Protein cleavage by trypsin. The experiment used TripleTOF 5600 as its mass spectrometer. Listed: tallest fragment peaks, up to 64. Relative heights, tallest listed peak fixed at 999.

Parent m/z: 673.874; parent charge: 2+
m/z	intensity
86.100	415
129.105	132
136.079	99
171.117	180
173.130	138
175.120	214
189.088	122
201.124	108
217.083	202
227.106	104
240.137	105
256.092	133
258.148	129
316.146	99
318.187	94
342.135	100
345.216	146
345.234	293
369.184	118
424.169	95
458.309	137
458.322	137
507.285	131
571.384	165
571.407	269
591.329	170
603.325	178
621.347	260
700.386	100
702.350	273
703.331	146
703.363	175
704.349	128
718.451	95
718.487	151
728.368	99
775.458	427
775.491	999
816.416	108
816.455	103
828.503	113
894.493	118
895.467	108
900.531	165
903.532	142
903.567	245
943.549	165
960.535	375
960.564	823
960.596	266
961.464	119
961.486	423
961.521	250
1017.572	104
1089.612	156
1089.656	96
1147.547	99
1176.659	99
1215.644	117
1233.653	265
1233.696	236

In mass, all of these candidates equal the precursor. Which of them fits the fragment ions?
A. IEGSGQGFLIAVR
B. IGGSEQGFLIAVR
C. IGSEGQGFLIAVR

C fits best.

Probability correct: 99%
Fragment annotation:
m/z 775.49: y7
m/z 960.56: y9
m/z 1233.65: y12
m/z 175.12: y1
m/z 571.38: y5
m/z 943.55: y9-17
m/z 1089.61: y10
m/z 903.53: y8
m/z 458.31: y4
m/z 258.15: b3
m/z 369.18: b4-18
m/z 1215.64: y12-18
m/z 240.14: b3-18
m/z 1176.66: y11
m/z 718.45: y6